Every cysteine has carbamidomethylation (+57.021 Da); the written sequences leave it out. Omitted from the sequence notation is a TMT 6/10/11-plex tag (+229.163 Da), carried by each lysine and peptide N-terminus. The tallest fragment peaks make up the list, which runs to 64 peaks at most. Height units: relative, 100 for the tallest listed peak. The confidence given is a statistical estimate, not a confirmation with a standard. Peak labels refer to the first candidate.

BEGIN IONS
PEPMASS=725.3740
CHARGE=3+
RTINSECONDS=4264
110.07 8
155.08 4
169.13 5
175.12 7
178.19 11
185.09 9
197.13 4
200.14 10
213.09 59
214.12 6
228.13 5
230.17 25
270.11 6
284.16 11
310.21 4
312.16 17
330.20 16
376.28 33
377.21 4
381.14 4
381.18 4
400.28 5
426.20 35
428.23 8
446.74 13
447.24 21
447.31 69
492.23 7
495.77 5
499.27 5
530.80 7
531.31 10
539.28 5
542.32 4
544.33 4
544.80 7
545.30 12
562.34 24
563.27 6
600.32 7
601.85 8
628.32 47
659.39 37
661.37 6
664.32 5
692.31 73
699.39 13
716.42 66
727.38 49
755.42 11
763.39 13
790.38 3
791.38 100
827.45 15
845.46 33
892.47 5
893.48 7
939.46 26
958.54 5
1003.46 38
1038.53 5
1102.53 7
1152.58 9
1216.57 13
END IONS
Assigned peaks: 791.38 is b5; 692.31 is b4; 447.31 is y2; 716.42 is y5; 213.09 is PD internal; 727.38 is b5-CH4SO; 628.32 is b4-CH4SO; 1003.46 is b7; 659.39 is y4; 426.20 is PDVN internal; 845.46 is y6; 376.28 is y1; 939.46 is b7-CH4SO; 230.17 is intact tag; 562.34 is y3; 312.16 is VPD internal; 330.20 is y4²⁺; 827.45 is y6-H2O; 763.39 is a5; 699.39 is y5-NH3; 1216.57 is b9; 200.14 is NI-CO internal; 1152.58 is b9-CH4SO; 185.09 is PD-CO internal; 428.23 is b2-CH4SO; 1102.53 is b8; 492.23 is b2; 563.27 is b3; 270.11 is GPD internal; 214.12 is VN internal; 228.13 is NI internal; 539.28 is PDVNI internal; 499.27 is b3-CH4SO; 169.13 is VP-CO internal; 1038.53 is b8-CH4SO; 958.54 is y7; 664.32 is a4; 197.13 is VP internal; 544.33 is y3-H2O; 377.21 is b1; 155.08 is GP internal
First choice: M[Oxidation]DAEVPDVNIEGPDAK (99%)
Mods: oxidation on M1
Bonds covered: 14 of 15
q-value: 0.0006
From protein: Neuroblast differentiation-associated protein AHNAK (AHNAK, Q09666)
Location: 1418-1433
Organism: Homo sapiens
Measured neutral mass: 2173.100 Da

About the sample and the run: Sample source (organism): Homo sapiens. Cleavage enzyme: trypsin. Instrument and fragmentation method: Q Exactive, HCD.